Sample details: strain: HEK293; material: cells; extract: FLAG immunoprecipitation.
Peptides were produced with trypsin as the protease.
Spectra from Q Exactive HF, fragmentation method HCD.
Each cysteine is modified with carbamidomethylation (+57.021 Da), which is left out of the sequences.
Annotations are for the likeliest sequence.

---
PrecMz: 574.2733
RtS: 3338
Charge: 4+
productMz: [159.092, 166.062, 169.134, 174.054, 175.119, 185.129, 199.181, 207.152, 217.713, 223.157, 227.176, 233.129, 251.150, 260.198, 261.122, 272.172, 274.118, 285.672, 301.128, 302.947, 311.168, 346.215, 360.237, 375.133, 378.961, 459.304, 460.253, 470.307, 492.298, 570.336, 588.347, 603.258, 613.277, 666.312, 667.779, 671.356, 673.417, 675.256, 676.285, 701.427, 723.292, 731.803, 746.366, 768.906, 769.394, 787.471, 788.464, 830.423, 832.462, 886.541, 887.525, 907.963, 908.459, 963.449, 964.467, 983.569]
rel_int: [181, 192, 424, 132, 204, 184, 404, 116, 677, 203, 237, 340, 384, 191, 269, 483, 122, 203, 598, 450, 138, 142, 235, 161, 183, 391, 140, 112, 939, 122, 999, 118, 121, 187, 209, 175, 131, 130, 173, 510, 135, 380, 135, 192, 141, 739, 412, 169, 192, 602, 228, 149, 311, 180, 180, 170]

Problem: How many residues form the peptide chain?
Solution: 18 amino acid residues.

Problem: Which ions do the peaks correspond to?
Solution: imm. W = 159.092, y5-H2O(2+) = 285.672, b2 = 301.128, y3 = 360.237, int NEM = 375.133, y4 = 459.304, y5-H2O = 570.336, y5 = 588.347, b9(2+) = 603.258, b10(2+) = 667.779, b5 = 675.256, y6 = 701.427, b11-NH3(2+) = 723.292, b11(2+) = 731.803, y12(2+) = 746.366, y7 = 832.462

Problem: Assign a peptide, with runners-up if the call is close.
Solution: YHNEMKSWEEQMIEVGRK [99%]

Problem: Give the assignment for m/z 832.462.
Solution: At m/z 832.462 the ion is y7, which denotes the last 7 residues (MIEVGRK), charge 1+.

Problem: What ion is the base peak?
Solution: The identity of the m/z 588.347 peak is y5: the last 5 residues (EVGRK), charge 1+.

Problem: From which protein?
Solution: Transcription factor A, mitochondrial (TFAM, Q00059), residues 211 to 228.